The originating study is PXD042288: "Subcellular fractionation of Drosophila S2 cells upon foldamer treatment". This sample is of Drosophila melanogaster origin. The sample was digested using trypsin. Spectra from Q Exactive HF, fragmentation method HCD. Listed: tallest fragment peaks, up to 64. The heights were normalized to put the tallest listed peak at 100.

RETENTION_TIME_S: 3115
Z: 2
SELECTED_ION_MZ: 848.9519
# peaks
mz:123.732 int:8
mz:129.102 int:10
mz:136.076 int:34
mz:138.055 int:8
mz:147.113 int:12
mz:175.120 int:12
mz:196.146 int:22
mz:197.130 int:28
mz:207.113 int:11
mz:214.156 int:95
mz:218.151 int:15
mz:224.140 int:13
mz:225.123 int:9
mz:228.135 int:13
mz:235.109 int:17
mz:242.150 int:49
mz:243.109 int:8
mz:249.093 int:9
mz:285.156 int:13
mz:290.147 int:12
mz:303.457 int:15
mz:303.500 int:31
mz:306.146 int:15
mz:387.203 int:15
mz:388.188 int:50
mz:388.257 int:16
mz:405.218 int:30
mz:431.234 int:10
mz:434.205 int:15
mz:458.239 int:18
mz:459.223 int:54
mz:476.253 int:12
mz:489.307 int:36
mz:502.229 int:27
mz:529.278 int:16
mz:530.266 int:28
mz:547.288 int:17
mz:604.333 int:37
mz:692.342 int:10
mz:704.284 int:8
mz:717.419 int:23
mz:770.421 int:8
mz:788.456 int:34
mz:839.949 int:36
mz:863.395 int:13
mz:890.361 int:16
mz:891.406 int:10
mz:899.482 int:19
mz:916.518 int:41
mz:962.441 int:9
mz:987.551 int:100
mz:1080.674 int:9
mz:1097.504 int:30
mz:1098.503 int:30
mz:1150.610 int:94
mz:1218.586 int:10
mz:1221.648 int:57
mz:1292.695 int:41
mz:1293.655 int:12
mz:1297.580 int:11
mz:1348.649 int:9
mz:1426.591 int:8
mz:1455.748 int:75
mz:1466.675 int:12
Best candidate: QIYAAYAQAIDTGIAK (0.99)
Formula: C77H121N19O24 | Monoisotopic mass: 1695.8832 Da | Error: +3.6 ppm | Bonds covered: 13 of 15 | Protein's organism: Drosophila melanogaster | Observed mass: 1695.889 Da
Marked peaks:
y1-H2O	129.102
imm(Y)	136.076
y1	147.113
internal YA-CO	207.113
a2	214.156
y2	218.151
b2-H2O	224.140
b2-NH3	225.123
internal YA	235.109
b2	242.150
internal YAA	306.146
b3-H2O	387.203
b3-NH3	388.188
y4	388.257
b3	405.218
internal AYAQ	434.205
b4-H2O	458.239
b4-NH3	459.223
b4	476.253
y5	489.307
b5-H2O	529.278
b5-NH3	530.266
b5	547.288
y6	604.333
b6-H2O	692.342
y7	717.419
y8	788.456
prec-H2O++	839.949
y9-NH3	899.482
y9	916.518
y10	987.551
y11	1150.610
y12	1221.648
y13	1292.695
b13-H2O	1348.649
y14	1455.748